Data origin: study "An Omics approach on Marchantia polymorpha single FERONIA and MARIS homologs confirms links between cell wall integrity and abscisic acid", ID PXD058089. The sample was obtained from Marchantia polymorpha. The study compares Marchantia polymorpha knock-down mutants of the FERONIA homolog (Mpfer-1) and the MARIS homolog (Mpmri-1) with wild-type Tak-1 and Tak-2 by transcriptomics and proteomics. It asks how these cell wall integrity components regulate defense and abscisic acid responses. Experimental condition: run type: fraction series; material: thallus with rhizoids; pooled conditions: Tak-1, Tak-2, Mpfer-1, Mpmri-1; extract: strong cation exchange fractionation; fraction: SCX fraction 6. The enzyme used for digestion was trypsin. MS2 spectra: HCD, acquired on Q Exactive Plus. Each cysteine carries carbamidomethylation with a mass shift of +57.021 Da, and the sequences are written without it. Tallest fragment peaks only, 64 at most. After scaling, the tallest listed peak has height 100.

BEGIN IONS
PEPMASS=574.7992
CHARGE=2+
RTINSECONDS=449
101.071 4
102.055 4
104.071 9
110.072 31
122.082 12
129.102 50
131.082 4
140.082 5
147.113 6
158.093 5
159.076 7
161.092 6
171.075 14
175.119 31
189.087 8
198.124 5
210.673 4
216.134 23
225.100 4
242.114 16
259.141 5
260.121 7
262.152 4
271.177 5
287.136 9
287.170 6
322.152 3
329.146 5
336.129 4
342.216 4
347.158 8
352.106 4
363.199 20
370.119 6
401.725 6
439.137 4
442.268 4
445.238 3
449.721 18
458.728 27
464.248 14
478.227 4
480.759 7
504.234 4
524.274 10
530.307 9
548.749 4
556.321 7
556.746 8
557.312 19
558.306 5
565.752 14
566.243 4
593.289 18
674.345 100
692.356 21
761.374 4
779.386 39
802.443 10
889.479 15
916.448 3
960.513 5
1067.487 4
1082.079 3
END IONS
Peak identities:
mz,ion
158.093,y1-NH3
161.092,a2
171.075,b2-H2O
175.119,y1
189.087,b2
242.114,b3-H2O
260.121,b3
262.152,y2
287.170,int(ASK)
329.146,b4-H2O
347.158,b4
363.199,y3
401.725,y7(2+)
445.238,y8(2+)
478.227,y4
480.759,y9(2+)
524.274,y10(2+)
674.345,y6
802.443,y7
889.479,y8
960.513,y9
Possible identities:
* TSASKPVDTSR (confidence 99%)
PTMs: none | Chemical formula: C46H81N15O19 | Protein: Replication factor C subunit 1 (AXG93_4697s1070, A0A176VQ97) | Residues: 403-413 | Protein's organism: Marchantia polymorpha | Precursor neutral mass: 1147.584 Da | Order not shown by the fragments: P6-V7